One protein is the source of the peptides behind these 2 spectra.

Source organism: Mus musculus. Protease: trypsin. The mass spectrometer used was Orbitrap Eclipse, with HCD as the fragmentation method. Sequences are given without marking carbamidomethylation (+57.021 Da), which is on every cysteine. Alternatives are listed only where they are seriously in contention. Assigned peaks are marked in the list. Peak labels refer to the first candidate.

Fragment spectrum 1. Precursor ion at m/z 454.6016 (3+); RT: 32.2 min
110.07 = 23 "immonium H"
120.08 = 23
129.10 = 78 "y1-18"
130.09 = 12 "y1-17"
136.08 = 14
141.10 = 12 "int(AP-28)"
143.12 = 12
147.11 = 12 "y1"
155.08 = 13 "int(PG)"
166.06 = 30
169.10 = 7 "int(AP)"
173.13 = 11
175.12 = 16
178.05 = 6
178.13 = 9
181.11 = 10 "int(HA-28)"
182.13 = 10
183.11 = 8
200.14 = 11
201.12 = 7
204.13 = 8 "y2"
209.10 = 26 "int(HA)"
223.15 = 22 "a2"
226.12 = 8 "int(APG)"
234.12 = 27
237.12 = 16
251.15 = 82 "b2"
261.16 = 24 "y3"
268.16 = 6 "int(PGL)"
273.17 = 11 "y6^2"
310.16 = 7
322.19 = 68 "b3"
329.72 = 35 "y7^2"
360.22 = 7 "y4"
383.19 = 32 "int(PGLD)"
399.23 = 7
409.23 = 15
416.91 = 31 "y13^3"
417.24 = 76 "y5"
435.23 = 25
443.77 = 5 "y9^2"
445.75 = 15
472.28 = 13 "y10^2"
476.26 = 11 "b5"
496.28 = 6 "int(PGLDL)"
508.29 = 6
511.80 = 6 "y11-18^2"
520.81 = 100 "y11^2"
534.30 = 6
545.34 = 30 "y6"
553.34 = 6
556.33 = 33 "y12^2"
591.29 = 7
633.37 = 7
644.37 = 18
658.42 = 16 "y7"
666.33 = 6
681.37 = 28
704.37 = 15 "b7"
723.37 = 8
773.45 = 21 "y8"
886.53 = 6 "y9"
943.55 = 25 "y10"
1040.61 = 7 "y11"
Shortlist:
* LHAPGLDLKGVGGK: 99%

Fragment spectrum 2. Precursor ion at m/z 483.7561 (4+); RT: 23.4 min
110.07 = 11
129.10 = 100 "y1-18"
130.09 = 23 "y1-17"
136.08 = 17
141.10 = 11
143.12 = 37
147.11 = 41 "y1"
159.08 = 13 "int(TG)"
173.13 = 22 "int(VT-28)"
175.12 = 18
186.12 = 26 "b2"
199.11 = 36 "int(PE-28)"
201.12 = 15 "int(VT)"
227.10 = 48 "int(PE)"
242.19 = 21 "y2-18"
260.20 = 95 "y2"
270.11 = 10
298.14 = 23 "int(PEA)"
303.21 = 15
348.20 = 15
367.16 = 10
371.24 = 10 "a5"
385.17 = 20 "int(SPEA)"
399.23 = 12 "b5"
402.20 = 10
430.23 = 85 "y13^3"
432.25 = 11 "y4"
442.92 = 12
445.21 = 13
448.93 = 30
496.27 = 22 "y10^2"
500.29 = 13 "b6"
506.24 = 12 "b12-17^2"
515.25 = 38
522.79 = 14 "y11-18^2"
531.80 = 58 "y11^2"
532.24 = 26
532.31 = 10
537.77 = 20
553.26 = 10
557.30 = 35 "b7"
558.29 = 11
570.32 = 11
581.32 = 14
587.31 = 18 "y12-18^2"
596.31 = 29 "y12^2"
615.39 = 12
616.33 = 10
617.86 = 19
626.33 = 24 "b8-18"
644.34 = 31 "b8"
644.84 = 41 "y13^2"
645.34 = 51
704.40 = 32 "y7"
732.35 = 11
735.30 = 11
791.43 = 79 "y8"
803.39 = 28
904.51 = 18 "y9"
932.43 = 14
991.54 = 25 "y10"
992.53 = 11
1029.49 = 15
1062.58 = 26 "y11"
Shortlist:
* GKGGVTGSPEASISGSKGDLK: 99%

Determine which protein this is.
AHNAK nucleoprotein (Ahnak, E9Q616).